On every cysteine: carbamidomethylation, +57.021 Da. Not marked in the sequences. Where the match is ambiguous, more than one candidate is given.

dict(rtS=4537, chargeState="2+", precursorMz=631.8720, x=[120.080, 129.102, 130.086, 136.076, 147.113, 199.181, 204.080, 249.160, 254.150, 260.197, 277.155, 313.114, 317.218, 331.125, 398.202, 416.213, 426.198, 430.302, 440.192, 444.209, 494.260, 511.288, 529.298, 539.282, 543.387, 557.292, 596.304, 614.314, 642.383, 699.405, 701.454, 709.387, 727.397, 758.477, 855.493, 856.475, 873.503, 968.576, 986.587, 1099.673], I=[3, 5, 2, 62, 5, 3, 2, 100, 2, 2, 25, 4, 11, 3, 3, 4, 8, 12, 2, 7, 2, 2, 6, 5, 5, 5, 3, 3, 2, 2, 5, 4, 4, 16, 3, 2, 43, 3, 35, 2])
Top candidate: YILN[Deamidated]GGTLLGLK
P(correct): 99%
Molecular formula: C59H99N13O17; Mass error: +1.0 ppm; Intensity explained: 82%; Protein match: Alpha-2-macroglobulin (A2M, P01023); Residues: 480-491; Organism: Homo sapiens; Precursor neutral mass: 1261.729 Da
Explained peaks:
* 249.16 = a2
* 136.08 = Y immonium
* 873.50 = y9
* 986.59 = y10
* 277.16 = b2
* 758.48 = y8
* 430.30 = y4
* 317.22 = y3
* 147.11 = y1
* 701.45 = y7
* 543.39 = y5
* 129.10 = y1-H2O
* 968.58 = y10-H2O
* 855.49 = y9-H2O
* 331.13 = internal N[Deamidated]GGT
* 856.48 = y9-NH3
* 1099.67 = y11
* 260.20 = y2
* 130.09 = y1-NH3

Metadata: The sample comes from Homo sapiens. Conditions of this sample: clinical group: histologically normal; time: adult; material: urinary bladder; extract: basic reversed-phase peptide fractionation; method: basic reversed-phase fractionation, LTQ Orbitrap Elite; fraction: 07. Ion dissociation was performed by HCD.